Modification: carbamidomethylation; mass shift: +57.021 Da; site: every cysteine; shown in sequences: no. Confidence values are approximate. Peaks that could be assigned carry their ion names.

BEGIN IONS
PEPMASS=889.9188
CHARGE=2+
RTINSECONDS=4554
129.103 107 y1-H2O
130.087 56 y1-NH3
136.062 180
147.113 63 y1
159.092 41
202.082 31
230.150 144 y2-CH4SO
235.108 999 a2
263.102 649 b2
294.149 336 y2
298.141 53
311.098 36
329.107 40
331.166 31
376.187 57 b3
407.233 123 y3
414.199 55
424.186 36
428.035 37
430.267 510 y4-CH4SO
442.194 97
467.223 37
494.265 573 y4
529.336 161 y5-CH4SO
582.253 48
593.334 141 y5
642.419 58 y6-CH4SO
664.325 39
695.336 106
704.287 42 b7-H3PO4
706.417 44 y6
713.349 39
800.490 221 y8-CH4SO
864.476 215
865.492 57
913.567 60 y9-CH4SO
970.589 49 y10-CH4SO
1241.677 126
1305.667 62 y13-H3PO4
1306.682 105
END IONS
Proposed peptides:
1. DFIDSS(+79.97)GLGTLVSLM(+15.99)K - 50%
2. DFIDS(+79.97)SGLGTLVSLM(+15.99)K - 45%
The site of the modification is ambiguous.
Observed mass: 1777.823 Da

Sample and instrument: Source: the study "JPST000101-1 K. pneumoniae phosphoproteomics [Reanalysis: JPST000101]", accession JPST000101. Sample from Klebsiella pneumoniae. Sample details: extract: phosphopeptide enrichment. The sample was digested using trypsin. Instrument = TripleTOF 5600.